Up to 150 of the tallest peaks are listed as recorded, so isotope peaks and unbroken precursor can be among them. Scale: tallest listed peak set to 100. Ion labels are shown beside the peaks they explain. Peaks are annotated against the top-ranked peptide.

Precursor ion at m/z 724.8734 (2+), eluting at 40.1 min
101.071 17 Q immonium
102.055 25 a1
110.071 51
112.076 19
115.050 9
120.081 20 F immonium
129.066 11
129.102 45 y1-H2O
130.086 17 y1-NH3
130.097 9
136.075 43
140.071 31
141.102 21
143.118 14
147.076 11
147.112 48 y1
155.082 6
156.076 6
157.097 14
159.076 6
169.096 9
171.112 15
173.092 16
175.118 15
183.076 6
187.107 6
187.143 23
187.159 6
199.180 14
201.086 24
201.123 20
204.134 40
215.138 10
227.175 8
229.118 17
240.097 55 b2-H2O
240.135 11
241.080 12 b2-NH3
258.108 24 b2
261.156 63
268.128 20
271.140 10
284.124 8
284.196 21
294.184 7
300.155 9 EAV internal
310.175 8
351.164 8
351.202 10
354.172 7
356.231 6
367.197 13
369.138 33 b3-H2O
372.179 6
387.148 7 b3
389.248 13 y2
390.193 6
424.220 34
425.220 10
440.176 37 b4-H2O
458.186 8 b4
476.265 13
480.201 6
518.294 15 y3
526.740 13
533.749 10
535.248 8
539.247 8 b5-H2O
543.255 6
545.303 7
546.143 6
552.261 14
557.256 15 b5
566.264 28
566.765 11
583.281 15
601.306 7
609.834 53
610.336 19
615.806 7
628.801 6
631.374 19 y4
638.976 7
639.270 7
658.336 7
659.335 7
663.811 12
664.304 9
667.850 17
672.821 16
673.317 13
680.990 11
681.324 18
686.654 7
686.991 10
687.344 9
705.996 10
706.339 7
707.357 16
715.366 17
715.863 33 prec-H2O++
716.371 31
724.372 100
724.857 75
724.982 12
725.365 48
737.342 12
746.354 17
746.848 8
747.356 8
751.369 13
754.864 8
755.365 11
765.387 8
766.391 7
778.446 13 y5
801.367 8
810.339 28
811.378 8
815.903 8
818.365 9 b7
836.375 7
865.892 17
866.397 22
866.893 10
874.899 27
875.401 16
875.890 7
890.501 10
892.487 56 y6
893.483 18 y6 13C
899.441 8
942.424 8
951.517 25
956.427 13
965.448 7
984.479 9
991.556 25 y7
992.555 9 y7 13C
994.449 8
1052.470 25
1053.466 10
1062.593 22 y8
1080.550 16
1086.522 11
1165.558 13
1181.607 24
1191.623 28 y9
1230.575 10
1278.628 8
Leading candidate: EQEAVNFLEK(+114.04)K
Estimated confidence: 99%
Theoretical neutral mass: 1447.7307 Da; Mass error: +1.1 ppm; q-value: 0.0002; Observed mass: 1447.732 Da; Stretches of unproven order: E1-Q2

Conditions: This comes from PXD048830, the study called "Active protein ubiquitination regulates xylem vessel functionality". The biological source of the sample is Arabidopsis thaliana. The sample: material: seedling; treatment: dexamethasone (DEX); dose: 10 uM; time: 6 h; medium: Murashige and Skoog medium; extract: ubiquitin remnant (K-ε-GG) peptide immunoprecipitation. Protein cleavage by trypsin. MS instrument: Q Exactive Plus | fragmentation: HCD.